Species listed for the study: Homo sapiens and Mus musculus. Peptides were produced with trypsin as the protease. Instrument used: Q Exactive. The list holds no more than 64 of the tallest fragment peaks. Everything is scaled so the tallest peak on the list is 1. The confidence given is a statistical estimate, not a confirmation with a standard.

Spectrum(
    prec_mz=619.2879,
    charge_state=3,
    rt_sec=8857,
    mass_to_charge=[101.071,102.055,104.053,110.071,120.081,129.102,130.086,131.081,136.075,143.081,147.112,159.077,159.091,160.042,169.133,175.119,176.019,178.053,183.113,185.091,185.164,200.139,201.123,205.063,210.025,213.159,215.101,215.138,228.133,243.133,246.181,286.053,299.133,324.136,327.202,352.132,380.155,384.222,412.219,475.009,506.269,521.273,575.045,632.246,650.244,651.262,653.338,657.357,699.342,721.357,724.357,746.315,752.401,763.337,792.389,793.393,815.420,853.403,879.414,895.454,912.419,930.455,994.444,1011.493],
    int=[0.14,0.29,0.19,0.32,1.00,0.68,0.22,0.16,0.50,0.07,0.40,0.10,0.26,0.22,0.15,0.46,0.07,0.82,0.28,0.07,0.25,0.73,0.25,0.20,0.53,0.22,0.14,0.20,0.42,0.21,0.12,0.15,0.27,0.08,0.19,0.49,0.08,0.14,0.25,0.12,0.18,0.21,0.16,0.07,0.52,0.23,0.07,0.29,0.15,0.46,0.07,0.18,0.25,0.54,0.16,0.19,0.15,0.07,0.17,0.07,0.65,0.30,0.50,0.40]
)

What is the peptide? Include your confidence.
M(ox)GFPSNIVDSAAENM(ox)IK
P(correct): 0.99
Not ruled out: nothing close

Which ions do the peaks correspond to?
- 102.055: E immonium
- 104.053: M immonium
- 120.081: F immonium
- 129.102: y1-H2O
- 130.086: y1-NH3
- 147.112: y1
- 205.063: b2
- 299.133: int. PSN
- 324.136: a3
- 327.202: int. NIV
- 352.132: b3
- 412.219: int. PSNI
- 521.273: y4
- 632.246: b6-H2O
- 657.357: y6-CH4SO
- 699.342: b7-CH4SO
- 721.357: y6
- 746.315: b7-NH3
- 763.337: b7
- 792.389: y7
- 815.420: y8-CH4SO
- 879.414: y8
- 930.455: y9-CH4SO
- 994.444: y9

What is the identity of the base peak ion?
The annotation at m/z 120.081 is F immonium, which stands for the immonium ion of phenylalanine.

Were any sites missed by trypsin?
Zero.

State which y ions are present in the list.
y1, y4, y6, y7, y8 and y9.